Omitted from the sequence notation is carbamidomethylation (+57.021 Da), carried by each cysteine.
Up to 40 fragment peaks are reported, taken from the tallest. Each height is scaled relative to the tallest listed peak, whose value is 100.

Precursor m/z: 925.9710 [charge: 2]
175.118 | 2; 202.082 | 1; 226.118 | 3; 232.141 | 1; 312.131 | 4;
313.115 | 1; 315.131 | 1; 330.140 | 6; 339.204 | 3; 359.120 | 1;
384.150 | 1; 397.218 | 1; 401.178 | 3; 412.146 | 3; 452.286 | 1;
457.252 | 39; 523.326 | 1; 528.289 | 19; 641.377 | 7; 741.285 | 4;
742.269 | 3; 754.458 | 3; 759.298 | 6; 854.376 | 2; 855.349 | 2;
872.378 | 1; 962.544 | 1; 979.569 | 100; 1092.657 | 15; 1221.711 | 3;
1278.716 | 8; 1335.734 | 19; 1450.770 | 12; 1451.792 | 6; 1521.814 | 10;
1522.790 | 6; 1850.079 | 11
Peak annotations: 175.118 [y1], 232.141 [y2], 457.252 [y5], 528.289 [y6], 641.377 [y7], 754.458 [y8], 979.569 [y10], 1092.657 [y11], 1221.711 [y12], 1278.716 [y13], 1335.734 [y14], 1450.770 [y15], 1521.814 [y16], 202.082 [b2], 330.140 [b3], 401.178 [b4], 759.298 [b8], 872.378 [b9], 962.544 [y10-17], 312.131 [b3-18], 313.115 [b3-17], 384.150 [b4-17], 741.285 [b8-18], 742.269 [b8-17], 854.376 [b9-18], 855.349 [b9-17], 226.118 [PQ internal], 315.131 [QAD internal], 339.204 [IPQ internal], 359.120 [DGGE internal], 452.286 [IPQL internal], 523.326 [PQLLA internal]
Proposed peptide: NSQADGGEIPQLLAPGAGR (very high)
Modifications: none | Chemical formula: C77H127N25O28 | Calculated mass: 1849.9282 Da | Explained intensity: 91% | Protein match: ATP-binding cassette sub-family D member 3 (LOC113502384, A0A7E5WH80) | Measured neutral mass: 1849.927 Da | Stretches of unproven order: N1-S2, P10-Q11, P15-A17

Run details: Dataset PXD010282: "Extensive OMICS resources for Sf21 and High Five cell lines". The study's record names Spodoptera frugiperda and Trichoplusia ni. Proteogenomic resource study building genome assemblies and gene predictions for the insect cell lines Sf21 (Spodoptera frugiperda) and High Five (Trichoplusia ni). Deep proteomes of each cell line were acquired to validate predicted genes; there is no experimental treatment. Sample details: strain: High Five; material: cells; extract: tryptic peptides, high pH reversed-phase prefractionated; method: MaxQuant Andromeda peak list, HCD FTMS. Proteolytic enzyme: trypsin. Fragment peaks have been charge-reduced to 1+ wherever their charge could be determined.